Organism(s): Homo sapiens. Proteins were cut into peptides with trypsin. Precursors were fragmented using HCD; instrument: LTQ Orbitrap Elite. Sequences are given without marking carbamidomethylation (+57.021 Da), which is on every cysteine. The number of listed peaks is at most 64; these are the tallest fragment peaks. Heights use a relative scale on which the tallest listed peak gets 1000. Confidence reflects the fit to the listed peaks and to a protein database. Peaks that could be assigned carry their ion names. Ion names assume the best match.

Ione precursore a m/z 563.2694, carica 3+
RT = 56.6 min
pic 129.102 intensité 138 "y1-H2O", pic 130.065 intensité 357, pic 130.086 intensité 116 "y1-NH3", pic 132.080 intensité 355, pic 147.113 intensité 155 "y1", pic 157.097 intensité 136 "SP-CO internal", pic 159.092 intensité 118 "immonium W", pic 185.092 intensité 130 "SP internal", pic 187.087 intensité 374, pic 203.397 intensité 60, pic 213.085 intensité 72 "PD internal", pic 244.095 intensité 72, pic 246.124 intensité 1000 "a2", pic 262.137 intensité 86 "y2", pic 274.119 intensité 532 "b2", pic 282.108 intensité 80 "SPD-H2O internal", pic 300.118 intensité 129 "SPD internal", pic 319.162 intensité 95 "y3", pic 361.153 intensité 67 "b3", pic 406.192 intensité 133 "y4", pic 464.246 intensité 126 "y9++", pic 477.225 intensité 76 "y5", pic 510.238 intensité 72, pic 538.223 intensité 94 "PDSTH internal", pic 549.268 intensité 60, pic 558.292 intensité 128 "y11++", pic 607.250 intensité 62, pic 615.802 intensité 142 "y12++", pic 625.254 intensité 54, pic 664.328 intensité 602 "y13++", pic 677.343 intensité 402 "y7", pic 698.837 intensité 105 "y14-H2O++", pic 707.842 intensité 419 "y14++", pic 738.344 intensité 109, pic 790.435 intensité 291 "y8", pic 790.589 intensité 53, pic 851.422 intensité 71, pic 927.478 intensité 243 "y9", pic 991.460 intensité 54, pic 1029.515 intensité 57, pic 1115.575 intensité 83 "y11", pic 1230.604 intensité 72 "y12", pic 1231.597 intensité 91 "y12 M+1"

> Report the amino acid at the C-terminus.
Residue: lysine (K).

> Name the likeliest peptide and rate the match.
SWSPDSTHLLSASGDK
Estimated probability: 99%

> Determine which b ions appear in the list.
b2 and b3.

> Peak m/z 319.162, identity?
Assignment for m/z 319.162: y3, i.e. the last 3 residues (GDK), charge 1+.